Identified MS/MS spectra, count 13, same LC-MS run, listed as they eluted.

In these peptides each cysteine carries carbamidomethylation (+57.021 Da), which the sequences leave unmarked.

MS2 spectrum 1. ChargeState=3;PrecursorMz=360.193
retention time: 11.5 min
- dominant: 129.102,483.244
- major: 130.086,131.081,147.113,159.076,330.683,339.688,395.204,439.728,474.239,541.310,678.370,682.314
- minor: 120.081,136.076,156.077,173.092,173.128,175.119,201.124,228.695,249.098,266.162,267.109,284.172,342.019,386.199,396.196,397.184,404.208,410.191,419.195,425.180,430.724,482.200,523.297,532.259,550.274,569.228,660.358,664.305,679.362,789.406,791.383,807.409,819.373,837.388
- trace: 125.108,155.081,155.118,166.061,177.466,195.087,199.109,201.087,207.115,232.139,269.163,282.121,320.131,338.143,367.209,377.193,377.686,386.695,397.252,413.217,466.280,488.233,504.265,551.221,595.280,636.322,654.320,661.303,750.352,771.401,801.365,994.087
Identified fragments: 129.102 y1-H2O, 130.086 y1-NH3, 131.081 internal-SA-CO, 147.113 y1, 159.076 internal-SA, 173.092 internal-AE-CO, 173.128 a2, 195.087 internal-HG, 201.087 internal-AE, 201.124 b2, 249.098 internal-EH-H2O, 266.162 y2-H2O, 267.109 internal-EH, 282.121 internal-HGS, 284.172 y2, 330.683 y6-H2O++, 338.143 internal-AEH, 339.688 y6++, 395.204 y7-H2O++, 397.252 y3, 404.208 y7++, 425.180 internal-SAEH, 430.724 y8-H2O++, 439.728 y8++, 466.280 y4-H2O, 474.239 y9-H2O++, 483.244 y9++, 523.297 y5-H2O, 541.310 y5, 595.280 b6, 654.320 a7, 660.358 y6-H2O, 664.305 b7-H2O, 678.370 y6, 682.314 b7, 789.406 y7-H2O, 807.409 y7
Likeliest peptide: LSAEHGSLHK
Conf.: very high, 99%
Mods: none
Calculated mass: 1077.5567 Da
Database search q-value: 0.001

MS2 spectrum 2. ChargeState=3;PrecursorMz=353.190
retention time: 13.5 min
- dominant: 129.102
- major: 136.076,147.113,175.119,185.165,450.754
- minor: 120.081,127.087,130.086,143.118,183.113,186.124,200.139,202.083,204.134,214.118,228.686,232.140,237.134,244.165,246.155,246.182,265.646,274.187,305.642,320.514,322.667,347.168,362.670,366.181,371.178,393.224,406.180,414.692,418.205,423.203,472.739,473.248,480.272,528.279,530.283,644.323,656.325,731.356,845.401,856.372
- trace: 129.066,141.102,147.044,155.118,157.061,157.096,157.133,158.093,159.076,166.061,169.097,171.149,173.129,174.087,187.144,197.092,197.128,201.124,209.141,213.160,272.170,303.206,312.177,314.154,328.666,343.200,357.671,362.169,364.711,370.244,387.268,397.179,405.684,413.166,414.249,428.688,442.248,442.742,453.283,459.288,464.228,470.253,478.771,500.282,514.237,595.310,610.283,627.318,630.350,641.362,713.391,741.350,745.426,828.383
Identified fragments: 120.081 imm(F), 158.093 y1-NH3, 175.119 y1, 185.165 a2, 213.160 b2, 246.155 y2, 265.646 y4++, 314.154 y5-NH3++, 322.667 y5++, 357.671 y6-NH3++, 366.181 y6++, 393.224 y3, 414.692 y7-NH3++, 423.203 y7++, 464.228 y8-NH3++, 472.739 y8++, 500.282 a5, 528.279 b5, 530.283 y4, 644.323 y5, 731.356 y6, 828.383 y7-NH3, 845.401 y7
Likeliest peptide: IVNSNHFAR
Conf.: very high, 99%
Mods: none
Calculated mass: 1056.5465 Da
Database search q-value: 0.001

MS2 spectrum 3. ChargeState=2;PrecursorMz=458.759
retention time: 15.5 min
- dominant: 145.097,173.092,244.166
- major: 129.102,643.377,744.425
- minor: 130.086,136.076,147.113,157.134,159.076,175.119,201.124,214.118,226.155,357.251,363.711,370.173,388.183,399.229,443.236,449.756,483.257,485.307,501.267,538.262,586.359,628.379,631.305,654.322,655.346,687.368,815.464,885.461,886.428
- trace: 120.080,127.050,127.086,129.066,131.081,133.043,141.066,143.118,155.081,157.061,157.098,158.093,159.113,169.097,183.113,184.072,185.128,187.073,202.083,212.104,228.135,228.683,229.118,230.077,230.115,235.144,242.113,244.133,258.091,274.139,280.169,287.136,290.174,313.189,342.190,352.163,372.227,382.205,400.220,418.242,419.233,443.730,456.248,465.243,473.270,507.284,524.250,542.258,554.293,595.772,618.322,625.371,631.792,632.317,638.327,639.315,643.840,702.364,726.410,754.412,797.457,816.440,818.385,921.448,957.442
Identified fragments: 129.066 internal-GA, 129.102 y1-H2O, 130.086 y1-NH3, 131.081 internal-TG-CO, 141.066 internal-TG-H2O, 145.097 a2, 147.113 y1, 155.081 b2-H2O, 157.134 internal-AL-CO, 159.076 internal-TG, 173.092 b2, 185.128 internal-AL, 212.104 internal-ATG-H2O, 226.155 y2-H2O, 230.115 internal-ATG, 244.166 y2, 274.139 b3, 287.136 internal-GTGA, 313.189 y7-H2O++, 357.251 y3, 363.711 y8-H2O++, 399.229 y9-H2O++, 449.756 prec-H2O++, 485.307 y5, 542.258 b7-H2O, 586.359 y6, 625.371 y7-H2O, 643.377 y7, 655.346 b8-H2O, 726.410 y8-H2O, 744.425 y8, 797.457 y9-H2O, 815.464 y9
Likeliest peptide: TATGTGALPK
Conf.: very high, 99%
Mods: none
Calculated mass: 915.5025 Da
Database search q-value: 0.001

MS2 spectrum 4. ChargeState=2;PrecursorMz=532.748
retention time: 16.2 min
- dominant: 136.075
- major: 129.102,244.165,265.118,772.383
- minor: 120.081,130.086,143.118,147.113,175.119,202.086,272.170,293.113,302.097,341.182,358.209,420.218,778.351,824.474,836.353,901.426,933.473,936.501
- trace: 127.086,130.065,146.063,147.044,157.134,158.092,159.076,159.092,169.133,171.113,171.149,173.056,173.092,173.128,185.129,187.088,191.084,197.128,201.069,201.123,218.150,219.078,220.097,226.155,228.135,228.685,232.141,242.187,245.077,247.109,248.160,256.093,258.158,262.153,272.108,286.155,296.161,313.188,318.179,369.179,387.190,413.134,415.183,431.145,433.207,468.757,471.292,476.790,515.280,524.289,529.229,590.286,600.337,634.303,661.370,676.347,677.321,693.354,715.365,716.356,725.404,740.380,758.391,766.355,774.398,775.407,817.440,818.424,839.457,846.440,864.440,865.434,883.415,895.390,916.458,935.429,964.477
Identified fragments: 129.102 y1-H2O, 130.086 y1-NH3, 136.075 imm(Y), 147.113 y1, 173.056 internal-GD, 226.155 y2-H2O, 228.135 internal-IN, 244.165 y2, 245.077 internal-DE, 265.118 a2, 293.113 b2, 302.097 internal-EGD, 341.182 y3-NH3, 358.209 y3, 415.183 internal-GDEI, 471.292 y4, 600.337 y5, 715.365 y6, 772.383 y7, 883.415 y8-H2O, 901.426 y8
Likeliest peptide: YEGDEINPK
Conf.: very high, 99%
Mods: none
Calculated mass: 1063.4822 Da
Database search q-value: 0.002

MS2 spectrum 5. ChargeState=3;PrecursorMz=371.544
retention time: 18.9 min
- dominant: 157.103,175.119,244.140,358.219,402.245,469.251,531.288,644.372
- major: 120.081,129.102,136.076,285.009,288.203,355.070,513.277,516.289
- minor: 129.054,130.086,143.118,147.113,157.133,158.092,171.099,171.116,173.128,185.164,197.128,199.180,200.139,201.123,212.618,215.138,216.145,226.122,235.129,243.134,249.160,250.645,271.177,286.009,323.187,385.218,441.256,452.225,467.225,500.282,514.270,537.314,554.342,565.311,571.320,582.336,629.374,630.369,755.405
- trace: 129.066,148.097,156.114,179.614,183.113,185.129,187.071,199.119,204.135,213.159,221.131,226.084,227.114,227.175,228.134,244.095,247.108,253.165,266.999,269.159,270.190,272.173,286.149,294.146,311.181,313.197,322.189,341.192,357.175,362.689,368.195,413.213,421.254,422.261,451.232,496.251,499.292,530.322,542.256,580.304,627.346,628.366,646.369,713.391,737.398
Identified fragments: 158.092 y1-NH3, 171.099 b3++, 175.119 y1, 200.139 internal-NL-CO, 215.138 internal-LE-CO, 216.145 a2, 226.122 b4-H2O++, 227.114 b2-NH3, 228.134 internal-NL, 235.129 b4++, 243.134 internal-LE, 244.140 b2, 270.190 y2-H2O, 271.177 y2-NH3, 288.203 y2, 313.197 a3, 341.192 b3, 357.175 internal-LEN, 385.218 y3-NH3, 402.245 y3, 413.213 b7++, 441.256 a4, 452.225 b4-NH3, 469.251 b4, 513.277 y4-H2O, 531.288 y4, 554.342 a5, 565.311 b5-NH3, 582.336 b5, 627.346 y5-NH3, 644.372 y5, 755.405 y6-NH3
Likeliest peptide: RSPQLENLR
Conf.: very high, 99%
Mods: none
Calculated mass: 1111.6098 Da
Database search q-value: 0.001

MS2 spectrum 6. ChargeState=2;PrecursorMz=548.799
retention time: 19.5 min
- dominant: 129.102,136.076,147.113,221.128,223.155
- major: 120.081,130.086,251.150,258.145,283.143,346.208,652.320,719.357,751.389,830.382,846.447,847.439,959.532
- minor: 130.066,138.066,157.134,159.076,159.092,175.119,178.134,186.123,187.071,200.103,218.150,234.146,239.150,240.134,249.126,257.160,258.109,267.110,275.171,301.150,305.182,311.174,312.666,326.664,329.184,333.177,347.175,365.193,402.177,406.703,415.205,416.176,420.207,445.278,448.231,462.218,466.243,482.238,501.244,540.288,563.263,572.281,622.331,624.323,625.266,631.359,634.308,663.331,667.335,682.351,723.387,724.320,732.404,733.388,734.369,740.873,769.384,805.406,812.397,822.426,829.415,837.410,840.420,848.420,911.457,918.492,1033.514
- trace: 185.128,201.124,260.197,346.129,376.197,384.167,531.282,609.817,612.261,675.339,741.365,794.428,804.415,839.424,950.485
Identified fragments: 129.102 y1-H2O, 130.086 y1-NH3, 147.113 y1, 159.092 imm(W), 200.103 internal-AQ, 223.155 a2, 251.150 b2, 257.160 y2-H2O, 258.145 y2-NH3, 275.171 y2, 326.664 b5++, 329.184 y3-NH3, 346.208 y3, 365.193 b3, 376.197 b6++, 384.167 internal-NTW-H2O, 402.177 internal-NTW, 445.278 y4, 448.231 b4-H2O, 466.243 b4, 501.244 internal-NTWV, 540.288 prec-NH3++, 624.323 a5, 631.359 y5, 634.308 b5-H2O, 652.320 b5, 732.404 y6, 734.369 b6-NH3, 751.389 b6, 794.428 a7, 804.415 b7-H2O, 805.406 b7-NH3, 822.426 b7, 829.415 y7-NH3, 846.447 y7, 950.485 b8, 959.532 y8
Likeliest peptide: HINTWVAQK
Conf.: very high, 99%
Mods: none
Calculated mass: 1095.5825 Da
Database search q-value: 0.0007

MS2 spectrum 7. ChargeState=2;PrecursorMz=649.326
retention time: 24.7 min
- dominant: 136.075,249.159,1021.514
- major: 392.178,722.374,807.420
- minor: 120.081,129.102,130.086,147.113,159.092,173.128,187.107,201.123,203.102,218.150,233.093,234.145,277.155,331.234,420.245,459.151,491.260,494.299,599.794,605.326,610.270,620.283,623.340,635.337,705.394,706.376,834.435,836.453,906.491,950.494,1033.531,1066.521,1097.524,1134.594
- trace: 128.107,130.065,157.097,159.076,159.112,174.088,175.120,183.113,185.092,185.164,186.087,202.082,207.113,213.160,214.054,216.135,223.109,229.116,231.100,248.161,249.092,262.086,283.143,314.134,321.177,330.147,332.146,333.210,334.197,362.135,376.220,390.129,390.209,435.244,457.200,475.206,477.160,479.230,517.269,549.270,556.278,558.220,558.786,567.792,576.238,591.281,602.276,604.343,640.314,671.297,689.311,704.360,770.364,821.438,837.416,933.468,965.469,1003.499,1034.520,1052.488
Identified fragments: 129.102 y1-H2O, 130.086 y1-NH3, 136.075 imm(Y), 147.113 y1, 173.128 a2, 183.113 b2-H2O, 201.123 b2, 218.150 y2, 330.147 b3-H2O, 331.234 y3, 494.299 y4, 517.269 y9-CH4SO++, 549.270 y9++, 567.792 y10-CH4SO++, 576.238 b5, 591.281 y10-NH3++, 599.794 y10++, 605.326 y5-H2O, 623.340 y5, 640.314 prec-H2O++, 836.453 y7, 933.468 y8-NH3, 950.494 y8, 1033.531 y9-CH4SO, 1097.524 y9
Likeliest peptide: VTM(ox)NNVEYLAK
Conf.: very high, 99%
Mods: oxidation on M3
Calculated mass: 1296.6384 Da
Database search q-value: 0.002

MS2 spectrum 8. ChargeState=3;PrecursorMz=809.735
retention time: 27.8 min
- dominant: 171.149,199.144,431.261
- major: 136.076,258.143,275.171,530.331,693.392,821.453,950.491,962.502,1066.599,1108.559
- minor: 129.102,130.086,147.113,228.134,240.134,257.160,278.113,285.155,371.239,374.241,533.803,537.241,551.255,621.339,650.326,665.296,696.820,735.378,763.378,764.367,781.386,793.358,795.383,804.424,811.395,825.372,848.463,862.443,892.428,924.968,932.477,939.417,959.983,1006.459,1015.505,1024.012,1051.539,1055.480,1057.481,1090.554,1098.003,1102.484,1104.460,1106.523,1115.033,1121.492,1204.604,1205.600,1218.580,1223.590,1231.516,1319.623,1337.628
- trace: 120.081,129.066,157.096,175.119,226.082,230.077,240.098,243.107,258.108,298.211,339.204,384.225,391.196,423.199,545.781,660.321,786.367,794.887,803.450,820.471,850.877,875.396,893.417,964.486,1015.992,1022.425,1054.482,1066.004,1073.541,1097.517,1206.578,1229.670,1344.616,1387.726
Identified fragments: 129.102 y1-H2O, 130.086 y1-NH3, 136.076 imm(Y), 147.113 y1, 157.096 internal-VG, 171.149 a2, 199.144 b2, 228.134 internal-NL, 230.077 internal-ND, 240.098 internal-EQ-H2O, 243.107 internal-NQ, 257.160 y2-H2O, 258.108 internal-EQ, 258.143 y2-NH3, 275.171 y2, 285.155 internal-GVQ, 298.211 b3, 374.241 y3, 384.225 internal-VGVQ, 391.196 internal-QYV, 423.199 internal-VGEH, 431.261 y4, 530.331 y5, 545.781 b10++, 621.339 b6, 660.321 b12++, 693.392 y6, 735.378 b7, 804.424 y7-NH3, 820.471 a8, 821.453 y7, 848.463 b8, 932.477 y8-H2O, 950.491 y8, 962.502 b9, 1051.539 y9, 1073.541 b10-NH3, 1090.554 b10, 1106.523 y20-NH3++, 1108.559 y10, 1115.033 y20++, 1204.604 b11, 1205.600 b11 isotope, 1206.578 y11-NH3, 1223.590 y11, 1319.623 b12, 1337.628 y12
Likeliest peptide: VVVGEHNLNQNDGTEQYVGVQK
Conf.: very high, 99%
Mods: none
Calculated mass: 2426.1826 Da
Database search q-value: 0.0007

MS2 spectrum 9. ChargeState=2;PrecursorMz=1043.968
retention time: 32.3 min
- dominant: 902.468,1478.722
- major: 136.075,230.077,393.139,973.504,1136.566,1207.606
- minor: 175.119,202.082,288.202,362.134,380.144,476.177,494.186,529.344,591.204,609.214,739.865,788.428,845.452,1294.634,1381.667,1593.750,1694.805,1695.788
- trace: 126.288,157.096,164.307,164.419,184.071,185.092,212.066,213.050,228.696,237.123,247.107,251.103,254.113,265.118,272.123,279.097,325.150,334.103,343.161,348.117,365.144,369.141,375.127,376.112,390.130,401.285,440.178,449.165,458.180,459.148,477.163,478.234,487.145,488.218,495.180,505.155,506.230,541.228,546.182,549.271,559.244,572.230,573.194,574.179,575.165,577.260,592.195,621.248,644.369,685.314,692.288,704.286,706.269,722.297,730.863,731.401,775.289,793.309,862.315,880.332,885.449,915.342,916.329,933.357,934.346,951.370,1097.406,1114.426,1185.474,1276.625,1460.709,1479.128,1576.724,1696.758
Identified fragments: 136.075 imm(Y), 157.096 internal-PS-CO, 175.119 y1, 185.092 internal-PS, 202.082 a2, 212.066 b2-H2O, 213.050 b2-NH3, 230.077 b2, 237.123 internal-YT-CO, 247.107 internal-YT-H2O, 251.103 internal-DY-CO, 254.113 internal-PSS-H2O, 265.118 internal-YT, 272.123 internal-PSS, 279.097 internal-DY, 288.202 y2, 343.161 internal-PSSA, 362.134 internal-DYT-H2O, 365.144 a3, 375.127 b3-H2O, 376.112 b3-NH3, 380.144 internal-DYT, 393.139 b3, 401.285 y3, 476.177 b4-H2O, 477.163 b4-NH3, 494.186 b4, 529.344 y4, 577.260 internal-PSSAYA, 591.204 b5-H2O, 609.214 b5, 644.369 y5, 706.269 b6, 730.863 y15-H2O++, 731.401 y6, 739.865 y15++, 775.289 b7-H2O, 788.428 y7, 845.452 y8, 862.315 b8-H2O, 880.332 b8, 885.449 y9-NH3, 902.468 y9, 933.357 b9-H2O, 934.346 b9-NH3, 951.370 b9, 973.504 y10, 1097.406 b10-NH3, 1114.426 b10, 1136.566 y11, 1185.474 b11, 1207.606 y12, 1276.625 y13-H2O, 1294.634 y13, 1381.667 y14, 1460.709 y15-H2O, 1478.722 y15, 1576.724 y16-NH3, 1593.750 y16, 1694.805 y17
Likeliest peptide: NDYTDPSSAYAGGGSDQIIR
Conf.: very high, 99%
Mods: none
Calculated mass: 2085.9239 Da
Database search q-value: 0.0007

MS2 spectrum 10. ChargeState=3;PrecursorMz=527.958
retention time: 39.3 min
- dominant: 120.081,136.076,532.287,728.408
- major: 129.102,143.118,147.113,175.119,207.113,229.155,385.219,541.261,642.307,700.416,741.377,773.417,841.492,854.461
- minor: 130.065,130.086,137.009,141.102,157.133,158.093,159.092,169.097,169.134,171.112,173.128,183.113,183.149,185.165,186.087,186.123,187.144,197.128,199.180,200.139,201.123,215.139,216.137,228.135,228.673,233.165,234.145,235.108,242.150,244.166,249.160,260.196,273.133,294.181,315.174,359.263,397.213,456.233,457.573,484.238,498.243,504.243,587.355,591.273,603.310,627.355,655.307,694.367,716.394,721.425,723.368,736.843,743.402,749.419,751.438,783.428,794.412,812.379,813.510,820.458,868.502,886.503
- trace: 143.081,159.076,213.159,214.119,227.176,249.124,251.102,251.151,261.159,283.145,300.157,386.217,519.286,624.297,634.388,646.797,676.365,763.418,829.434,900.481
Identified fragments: 120.081 imm(F), 129.102 y1-H2O, 130.086 y1-NH3, 136.076 imm(Y), 147.113 y1, 159.076 internal-TG, 169.134 internal-PV-CO, 173.128 internal-VT-CO, 183.113 internal-VT-H2O, 185.165 internal-VI-CO, 197.128 internal-PV, 201.123 internal-VT, 213.159 internal-VI, 216.137 y2-H2O, 234.145 y2, 251.102 internal-SY, 315.174 b5++, 385.219 b3, 484.238 y4, 532.287 b4, 541.261 y5, 624.297 y6-H2O, 642.307 y6, 700.416 a6, 723.368 y7-H2O, 728.408 b6, 741.377 y7, 841.492 b7, 854.461 y8
Likeliest peptide: RLDFPVIVTGSYSK
Conf.: very high, 99%
Mods: none
Calculated mass: 1580.8562 Da
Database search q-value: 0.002

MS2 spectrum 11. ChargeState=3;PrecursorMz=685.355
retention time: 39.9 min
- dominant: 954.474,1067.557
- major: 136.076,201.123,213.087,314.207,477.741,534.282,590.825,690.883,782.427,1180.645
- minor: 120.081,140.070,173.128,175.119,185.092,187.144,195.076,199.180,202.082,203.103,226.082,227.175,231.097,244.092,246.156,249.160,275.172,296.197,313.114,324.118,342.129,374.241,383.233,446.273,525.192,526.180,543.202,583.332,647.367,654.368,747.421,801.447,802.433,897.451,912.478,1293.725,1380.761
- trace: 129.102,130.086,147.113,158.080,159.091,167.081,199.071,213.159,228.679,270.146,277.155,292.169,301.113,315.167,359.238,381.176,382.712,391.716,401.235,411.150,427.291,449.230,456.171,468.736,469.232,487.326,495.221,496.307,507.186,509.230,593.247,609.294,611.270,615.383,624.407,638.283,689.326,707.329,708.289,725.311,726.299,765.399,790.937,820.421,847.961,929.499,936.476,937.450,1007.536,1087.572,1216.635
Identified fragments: 173.128 internal-SL-CO, 175.119 y1, 199.180 internal-LL-CO, 201.123 internal-SL, 202.082 internal-NS, 203.103 a2, 213.087 b2-H2O, 226.082 internal-EN-H2O, 227.175 internal-LL, 231.097 b2, 244.092 internal-EN, 246.156 y2, 292.169 y5++, 296.197 internal-LSL-H2O, 301.113 internal-GDQ, 314.207 internal-LSL, 315.167 internal-NSL, 342.129 b3-H2O, 359.238 y3, 382.712 y7-H2O++, 391.716 y7++, 427.291 internal-LSLL, 446.273 y4, 449.230 y8++, 456.171 b4-H2O, 468.736 y9-H2O++, 469.232 y9-NH3++, 477.741 y9++, 534.282 y10++, 543.202 b5-H2O, 583.332 y5, 590.825 y11++, 647.367 y12++, 654.368 y6, 690.883 y13++, 747.421 y14++, 765.399 y7-NH3, 782.427 y7, 790.937 y15++, 847.961 y16++, 897.451 y8, 912.478 y17++, 937.450 y9-NH3, 954.474 y9, 1067.557 y10, 1180.645 y11, 1293.725 y12, 1380.761 y13
Likeliest peptide: ETENSLSLLIGDQAHSIAR
Conf.: very high, 99%
Mods: none
Calculated mass: 2053.0440 Da
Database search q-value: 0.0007

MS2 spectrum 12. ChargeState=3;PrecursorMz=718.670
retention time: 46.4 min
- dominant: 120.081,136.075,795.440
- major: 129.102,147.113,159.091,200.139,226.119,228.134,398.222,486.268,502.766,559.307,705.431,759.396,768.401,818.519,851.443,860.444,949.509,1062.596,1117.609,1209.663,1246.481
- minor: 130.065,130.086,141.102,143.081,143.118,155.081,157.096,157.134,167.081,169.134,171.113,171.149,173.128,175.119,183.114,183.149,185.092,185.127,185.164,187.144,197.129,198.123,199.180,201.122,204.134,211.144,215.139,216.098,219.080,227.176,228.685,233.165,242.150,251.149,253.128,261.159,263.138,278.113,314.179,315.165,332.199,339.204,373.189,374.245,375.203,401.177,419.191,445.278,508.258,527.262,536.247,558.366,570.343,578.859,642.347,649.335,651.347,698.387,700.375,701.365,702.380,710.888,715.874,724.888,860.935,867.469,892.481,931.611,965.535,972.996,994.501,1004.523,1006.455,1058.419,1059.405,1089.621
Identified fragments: 120.081 imm(F), 129.102 y1-H2O, 130.086 y1-NH3, 136.075 imm(Y), 147.113 y1, 159.091 imm(W), 226.119 internal-PGA, 251.149 b2, 339.204 internal-IPGA, 373.189 internal-PGAF, 398.222 b3, 527.262 b4, 536.247 internal-PGAFY, 649.335 internal-PGAFYI, 698.387 y6, 795.440 y7, 965.535 y9, 1058.419 b8, 1246.481 b10
Likeliest peptide: IHFEWDDDMGIPGAFYIK
Conf.: very high, 99%
Mods: none
Calculated mass: 2152.9928 Da
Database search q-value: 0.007

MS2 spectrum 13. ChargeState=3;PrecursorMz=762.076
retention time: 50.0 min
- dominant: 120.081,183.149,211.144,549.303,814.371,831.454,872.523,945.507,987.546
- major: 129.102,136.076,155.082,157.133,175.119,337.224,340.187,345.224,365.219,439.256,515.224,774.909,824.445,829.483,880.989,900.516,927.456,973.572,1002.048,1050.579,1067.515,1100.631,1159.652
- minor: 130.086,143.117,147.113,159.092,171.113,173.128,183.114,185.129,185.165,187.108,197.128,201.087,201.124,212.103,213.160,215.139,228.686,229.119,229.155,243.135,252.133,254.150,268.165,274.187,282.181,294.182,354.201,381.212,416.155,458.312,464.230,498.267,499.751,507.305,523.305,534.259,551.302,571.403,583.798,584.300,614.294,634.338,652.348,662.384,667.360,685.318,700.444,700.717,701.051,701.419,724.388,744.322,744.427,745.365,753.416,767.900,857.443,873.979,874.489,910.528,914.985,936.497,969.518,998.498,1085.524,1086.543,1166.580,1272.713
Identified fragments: 136.076 imm(Y), 175.119 y1, 274.187 y2, 345.224 y3, 416.155 b3, 458.312 y4, 464.230 b8++, 499.751 b9++, 515.224 b4, 534.259 b10-H2O++, 583.798 b11-H2O++, 584.300 b11-H2O++ isotope, 614.294 b5, 700.444 y6, 814.371 b7, 829.483 y7, 900.516 y8, 927.456 b8, 987.546 y9, 998.498 b9, 1067.515 b10-H2O, 1085.524 b10, 1100.631 y10, 1166.580 b11-H2O
Likeliest peptide: DYHVVAEIASVLSAEELLAVR
Conf.: very high, 99%
Mods: none
Calculated mass: 2283.2111 Da
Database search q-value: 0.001

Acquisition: The digestion used trypsin. Mass spectrometer: Q Exactive HF. Fragmentation method: HCD.